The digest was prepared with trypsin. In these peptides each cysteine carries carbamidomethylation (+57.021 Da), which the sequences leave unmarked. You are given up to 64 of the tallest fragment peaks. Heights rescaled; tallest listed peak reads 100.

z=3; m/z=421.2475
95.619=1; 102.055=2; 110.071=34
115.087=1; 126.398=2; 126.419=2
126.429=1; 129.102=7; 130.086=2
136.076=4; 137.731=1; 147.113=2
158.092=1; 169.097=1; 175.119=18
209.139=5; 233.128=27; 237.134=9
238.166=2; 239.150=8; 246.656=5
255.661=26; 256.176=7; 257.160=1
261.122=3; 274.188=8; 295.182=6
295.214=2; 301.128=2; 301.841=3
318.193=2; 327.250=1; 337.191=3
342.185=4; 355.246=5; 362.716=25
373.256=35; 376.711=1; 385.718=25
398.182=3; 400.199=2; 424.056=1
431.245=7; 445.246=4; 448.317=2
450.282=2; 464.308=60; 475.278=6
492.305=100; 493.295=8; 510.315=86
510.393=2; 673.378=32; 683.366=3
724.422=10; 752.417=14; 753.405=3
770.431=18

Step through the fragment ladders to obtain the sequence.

Taking the precursor at m/z 421.2475 with its charge of 3+, we get a neutral mass of 1260.721 Da.

y series, C-terminal end first, starting from the mass of water plus a proton (19.018):
y1 175.119: +156.101 = R
y2 274.188: +99.069 = V
y3 373.256: +99.068 = V
y4 510.315: +137.059 = H
y5 673.378: +163.063 = Y
y6 770.431: +97.053 = P
Remainder from the last y ion to MH+: 491.30 = a gap that this step does not resolve

Beginning at a proton (1.007), read the b ions from the N-terminus:
b2 256.176: +255.169 = maybe R + V; order not shown
b3 355.246: +99.070 = V
b4 492.305: +137.059 = H
b6 752.417: +260.112 = maybe L/I + M(+15.99), or P + Y; order not shown

Putting the steps together: {255.169}VHPYHVVR. This is not a full sequence.

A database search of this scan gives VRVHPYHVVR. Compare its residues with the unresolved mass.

255.169: VR, 255.170 by calculation
The peptide's calculated mass is 1260.720 Da.

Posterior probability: 99%
Matched peaks:
492.305  b4
510.315  y4
464.308  a4
373.256  y3
110.071  H immonium
673.378  y5
233.128  internal PY-CO
255.661  y4(2+)
385.718  y6(2+)
175.119  y1
770.431  y6
752.417  b6
724.422  a6
237.134  internal VH
274.188  y2
239.150  b2-NH3
256.176  b2
475.278  b4-NH3
295.182  b5(2+)
246.656  b4(2+)
355.246  b3
209.139  internal VH-CO
445.246  b7(2+)
136.076  Y immonium
337.191  y5(2+)
753.405  y6-NH3
398.182  internal HPY
261.122  internal PY
400.199  internal YHV
301.128  internal YH
238.166  b2-H2O
376.711  b6(2+)
327.250  a3
257.160  y2-NH3
158.092  y1-NH3